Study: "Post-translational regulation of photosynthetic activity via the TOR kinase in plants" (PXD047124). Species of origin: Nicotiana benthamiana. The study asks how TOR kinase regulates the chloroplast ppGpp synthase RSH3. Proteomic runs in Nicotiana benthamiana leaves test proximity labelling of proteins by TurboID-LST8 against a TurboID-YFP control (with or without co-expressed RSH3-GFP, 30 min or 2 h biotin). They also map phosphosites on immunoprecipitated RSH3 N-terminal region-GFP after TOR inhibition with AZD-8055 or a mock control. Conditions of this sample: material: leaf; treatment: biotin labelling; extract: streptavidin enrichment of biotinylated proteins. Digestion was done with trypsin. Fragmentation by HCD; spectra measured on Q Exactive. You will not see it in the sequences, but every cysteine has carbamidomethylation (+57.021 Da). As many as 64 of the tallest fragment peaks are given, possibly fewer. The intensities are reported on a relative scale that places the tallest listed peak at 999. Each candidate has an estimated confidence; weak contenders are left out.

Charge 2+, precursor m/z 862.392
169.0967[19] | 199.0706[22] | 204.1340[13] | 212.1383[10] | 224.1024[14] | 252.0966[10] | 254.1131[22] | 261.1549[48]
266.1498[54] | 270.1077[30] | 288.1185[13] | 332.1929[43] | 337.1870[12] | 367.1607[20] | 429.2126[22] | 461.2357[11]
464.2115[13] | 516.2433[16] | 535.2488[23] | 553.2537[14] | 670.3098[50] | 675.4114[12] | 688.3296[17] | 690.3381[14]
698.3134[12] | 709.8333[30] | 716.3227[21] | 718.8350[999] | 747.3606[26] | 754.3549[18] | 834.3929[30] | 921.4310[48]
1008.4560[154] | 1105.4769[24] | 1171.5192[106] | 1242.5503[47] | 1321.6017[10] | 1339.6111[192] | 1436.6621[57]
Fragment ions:
- 204.1340: y2
- 261.1549: y3
- 332.1929: y4
- 461.2357: y5
- 690.3381: y7
- 747.3606: y8
- 834.3929: y9
- 921.4310: y10
- 1008.4560: y11
- 1171.5192: y12
- 1242.5503: y13
- 1339.6111: y14
- 670.3098: y14(2+)
- 1436.6621: y15
- 718.8350: y15(2+)
- 754.3549: y16(2+)
- 288.1185: b3
- 716.3227: b7
- 1321.6017: y14-H2O
- 709.8333: y15-H2O(2+)
- 199.0706: b2-H2O
- 270.1077: b3-H2O
- 367.1607: b4-H2O
- 464.2115: b5-H2O
- 535.2488: b6-H2O
- 698.3134: b7-H2O
- 688.3296: a7
- 169.0967: int. AP
- 266.1498: int. APP
- 337.1870: int. APPA
- 429.2126: int. PPAY
- 516.2433: int. PPAYS
Leading candidate: ESAPPAYSSSGTQEAGGK
Confidence in the match: 0.99
PTMs: none
Chemical formula: C71H110N20O30
Intensity explained: 95%
Backbone bonds with an ion: 14 of 17
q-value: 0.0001
Protein match: Membrane protein of ER body-like protein isoform X1 (LOC104242138, A0A1U7Y0K2)
Residues: 667-684
Observed mass: 1722.769 Da